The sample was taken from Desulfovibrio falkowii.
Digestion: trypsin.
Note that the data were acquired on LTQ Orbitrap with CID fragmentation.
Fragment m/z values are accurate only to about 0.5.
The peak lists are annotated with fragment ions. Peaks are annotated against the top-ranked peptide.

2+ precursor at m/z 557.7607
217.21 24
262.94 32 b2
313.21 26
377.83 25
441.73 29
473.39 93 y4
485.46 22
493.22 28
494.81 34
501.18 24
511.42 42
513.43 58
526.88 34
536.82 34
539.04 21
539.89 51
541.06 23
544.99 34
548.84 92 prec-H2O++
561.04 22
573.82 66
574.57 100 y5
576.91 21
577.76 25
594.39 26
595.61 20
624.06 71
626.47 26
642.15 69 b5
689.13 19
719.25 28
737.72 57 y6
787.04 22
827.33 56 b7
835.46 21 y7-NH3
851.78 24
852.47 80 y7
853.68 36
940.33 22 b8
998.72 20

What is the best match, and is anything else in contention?
FDDYTGQLR (secure, 99%)

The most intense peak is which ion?
Identity of m/z 574.57: y5 - the last 5 residues (TGQLR), charge 1+.